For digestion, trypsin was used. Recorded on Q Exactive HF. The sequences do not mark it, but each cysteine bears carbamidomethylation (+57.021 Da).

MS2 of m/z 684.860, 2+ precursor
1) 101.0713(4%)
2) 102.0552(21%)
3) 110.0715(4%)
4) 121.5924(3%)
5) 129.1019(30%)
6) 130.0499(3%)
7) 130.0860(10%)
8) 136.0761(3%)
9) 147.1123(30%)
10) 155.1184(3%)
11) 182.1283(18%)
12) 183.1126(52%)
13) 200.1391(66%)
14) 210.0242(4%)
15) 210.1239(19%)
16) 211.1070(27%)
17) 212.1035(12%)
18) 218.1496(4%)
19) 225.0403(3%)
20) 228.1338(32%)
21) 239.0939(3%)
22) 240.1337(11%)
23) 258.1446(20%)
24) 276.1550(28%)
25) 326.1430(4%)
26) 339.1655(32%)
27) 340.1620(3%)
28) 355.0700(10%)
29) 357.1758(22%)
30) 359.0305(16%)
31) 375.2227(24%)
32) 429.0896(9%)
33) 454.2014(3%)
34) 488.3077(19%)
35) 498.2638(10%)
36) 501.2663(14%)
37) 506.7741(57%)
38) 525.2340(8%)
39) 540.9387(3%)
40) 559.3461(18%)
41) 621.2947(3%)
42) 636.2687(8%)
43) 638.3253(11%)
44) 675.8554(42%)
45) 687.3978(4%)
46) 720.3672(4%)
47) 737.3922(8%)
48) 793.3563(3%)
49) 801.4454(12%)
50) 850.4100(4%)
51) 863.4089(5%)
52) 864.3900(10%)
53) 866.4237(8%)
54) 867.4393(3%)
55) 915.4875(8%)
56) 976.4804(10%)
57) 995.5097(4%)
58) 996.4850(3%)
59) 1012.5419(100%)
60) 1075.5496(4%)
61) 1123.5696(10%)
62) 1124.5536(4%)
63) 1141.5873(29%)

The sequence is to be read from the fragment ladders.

The precursor m/z of 684.860 at charge 2+ translates to a neutral mass of 1367.705 Da.

y-ion series, C-terminus onward, starting at 19.018 (water plus a proton):
y1 147.1123: +128.0945 = K
y2 276.1550: +129.0427 = E
y3 375.2227: +99.0677 = V
y4 488.3077: +113.0850 = L/I
y5 559.3461: +71.0384 = A
y6 687.3978: +128.0517 = Q
y7 801.4454: +114.0476 = N
y8 915.4875: +114.0421 = N
y9 1012.5419: +97.0544 = P
y10 1141.5873: +129.0454 = E
The last y ion falls 227.13 short of MH+, which corresponds to a gap that could be A + R, or L/I + N, or Q + V

Series: b; read from: N-terminus; start: a proton (1.007):
b2 228.1338: +227.1265 = a gap that could be A + R, or L/I + N, or Q + V
b3 357.1758: +129.0420 = E

Result: (227.1265 Da)EPNNQALVEK, incomplete where a mass is shown. L is written for L/I.

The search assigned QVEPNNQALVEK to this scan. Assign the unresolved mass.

QV accounts for the 227.1265 gap (calc. 227.127).
The peptide's calculated mass is 1367.704 Da.

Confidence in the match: 0.99
Fragment matches: 101.0713: a1+; 102.0552: immonium E; 129.1019: y1-H2O+; 130.0860: y1-NH3+; 147.1123: y1+; 200.1391: a2+; 210.1239: b2-H2O+; 211.1070: b2-NH3+; 212.1035: internal-PN; 228.1338: b2+; 258.1446: y2-H2O+; 276.1550: y2+; 326.1430: internal-PNN; 339.1655: b3-H2O+; 357.1758: b3+; 375.2227: y3+; 454.2014: internal-PNNQ; 488.3077: y4+; 498.2638: y9-NH3++; 506.7741: y9++; 559.3461: y5+; 638.3253: internal-PNNQAL; 675.8554: precursor-H2O++; 687.3978: y6+; 801.4454: y7+; 864.3900: b8-NH3+; 915.4875: y8+; 976.4804: b9-H2O+; 995.5097: y9-NH3+; 1012.5419: y9+; 1075.5496: b10-H2O+; 1123.5696: y10-H2O+; 1124.5536: y10-NH3+; 1141.5873: y10+